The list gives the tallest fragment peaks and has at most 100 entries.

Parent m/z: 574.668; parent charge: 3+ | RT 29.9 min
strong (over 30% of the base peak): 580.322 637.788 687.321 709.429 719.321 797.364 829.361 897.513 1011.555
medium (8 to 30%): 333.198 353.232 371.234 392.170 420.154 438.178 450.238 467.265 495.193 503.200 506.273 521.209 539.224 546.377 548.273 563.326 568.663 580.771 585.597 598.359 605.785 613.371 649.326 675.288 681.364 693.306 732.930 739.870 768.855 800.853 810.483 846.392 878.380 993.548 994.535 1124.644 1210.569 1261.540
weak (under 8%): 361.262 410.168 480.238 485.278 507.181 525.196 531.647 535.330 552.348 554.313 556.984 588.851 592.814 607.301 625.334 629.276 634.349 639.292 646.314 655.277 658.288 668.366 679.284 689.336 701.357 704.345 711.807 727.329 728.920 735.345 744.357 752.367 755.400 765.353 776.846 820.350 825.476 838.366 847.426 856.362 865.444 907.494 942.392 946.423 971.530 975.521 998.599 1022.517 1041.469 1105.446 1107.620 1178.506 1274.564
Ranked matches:
1. EKLNLINSTYK(cam)TLK 65%
2. EKLNLINSTYKTLK(cam) 5%
3. anything else 30%
Positional isomers that this scan does not fully resolve.
Peak identities for the leading candidate:
- b3+, 371.23
- internal TYK(cam), 450.24
- b4-H2O+, 467.27
- b4+, 485.28
- y8++, 506.27
- y9-NH3++, 554.31
- internal YK(cam)TL, 563.33
- p-H2O+++, 568.66
- b5+, 598.36
- b11++, 681.36
- y5+, 709.43
- y12++, 732.93
- y6+, 810.48
- b7+, 825.48
- y7+, 897.51
- y8-H2O+, 993.55
- y8-NH3+, 994.54
- y8+, 1011.56
- y9-NH3+, 1107.62
- y9+, 1124.64

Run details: The sample was prepared from Arabidopsis thaliana. Sample conditions: strain: Col-0; time: 2.5 weeks growth; medium: soil, 16 hour photoperiod. Peptides were generated by digestion with trypsin. The peptides were measured on Q Exactive.